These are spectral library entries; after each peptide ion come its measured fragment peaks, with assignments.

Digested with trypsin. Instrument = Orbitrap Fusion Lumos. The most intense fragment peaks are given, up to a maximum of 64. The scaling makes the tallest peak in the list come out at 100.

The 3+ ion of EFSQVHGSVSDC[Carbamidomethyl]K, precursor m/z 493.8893
1234.642/13
1203.539/53 (y11)
1185.521/7 (y11-H2O)
1150.487/14
1099.483/28 (y10-NH3)
988.452/10 (y9)
969.522/9
917.517/17
897.404/19
889.380/100 (y8)
854.377/7 (b8-H2O)
793.353/6
787.381/35
786.381/6
774.389/14
752.323/63 (y7)
709.332/5
695.305/11 (y6)
677.323/4
675.833/7
675.341/10
650.320/6
647.295/4
608.269/8 (y5)
596.272/6
583.244/16
549.751/4 (y10-H2O²⁺)
509.197/27 (y4)
477.210/6
476.219/7
452.219/6
449.712/6
449.216/5
422.169/8 (y3)
393.693/6
348.196/6
346.138/6 (b3-H2O)
345.157/6
315.167/4 (int(SQV))
307.143/82 (y2)
290.112/6 (y2-NH3)
289.132/6 (y2-H2O)
260.196/36
259.108/14 (b2-H2O)
249.123/24 (a2)
242.186/5
237.135/12 (int(VH))
235.107/36 (int(FS))
231.112/86
216.098/26 (int(SQ))
207.112/13 (int(FS-CO))
200.102/5
195.088/5 (int(HG))
186.091/10
183.077/7
147.112/42 (y1)
133.043/6 (imm C(cam))
130.086/16 (y1-NH3)
129.102/28 (y1-H2O)
120.081/51 (imm F)
110.071/27 (imm H)
105.066/7
104.053/5
102.055/7 (a1)
Conf.: near certain